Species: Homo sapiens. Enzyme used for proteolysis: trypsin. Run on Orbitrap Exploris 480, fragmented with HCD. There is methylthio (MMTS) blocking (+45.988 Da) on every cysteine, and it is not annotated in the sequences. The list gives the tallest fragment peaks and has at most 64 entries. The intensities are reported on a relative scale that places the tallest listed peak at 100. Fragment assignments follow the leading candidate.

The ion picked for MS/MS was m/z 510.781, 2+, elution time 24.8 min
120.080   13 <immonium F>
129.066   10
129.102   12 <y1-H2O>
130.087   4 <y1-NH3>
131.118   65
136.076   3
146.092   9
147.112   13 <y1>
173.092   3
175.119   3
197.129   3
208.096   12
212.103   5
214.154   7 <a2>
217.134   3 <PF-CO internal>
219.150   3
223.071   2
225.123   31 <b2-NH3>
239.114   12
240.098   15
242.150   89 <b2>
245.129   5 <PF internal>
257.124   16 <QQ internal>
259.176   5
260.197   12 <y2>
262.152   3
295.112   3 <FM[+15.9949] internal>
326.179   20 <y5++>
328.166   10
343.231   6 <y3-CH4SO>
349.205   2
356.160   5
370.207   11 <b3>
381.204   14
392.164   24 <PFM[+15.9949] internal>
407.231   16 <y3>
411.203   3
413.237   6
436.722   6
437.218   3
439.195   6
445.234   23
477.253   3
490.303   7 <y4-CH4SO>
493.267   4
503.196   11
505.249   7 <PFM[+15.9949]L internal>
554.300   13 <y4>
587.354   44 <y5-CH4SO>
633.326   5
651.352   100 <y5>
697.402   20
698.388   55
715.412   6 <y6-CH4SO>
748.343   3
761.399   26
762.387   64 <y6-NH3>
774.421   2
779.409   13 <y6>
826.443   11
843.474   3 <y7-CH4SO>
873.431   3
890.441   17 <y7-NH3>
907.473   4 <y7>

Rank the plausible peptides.
IQQPFM[+15.9949]LK (0.99)

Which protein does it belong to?
LINE-1 retrotransposable element ORF2 protein (O00370), residues 608 to 615.

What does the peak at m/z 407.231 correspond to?
m/z 407.231 is identified as y3, representing the last 3 residues (MLK), charge 1+.

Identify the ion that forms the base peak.
m/z 651.352 = y5; the last 5 residues (PFMLK), charge 1+.

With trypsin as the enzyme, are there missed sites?
The peptide contains none.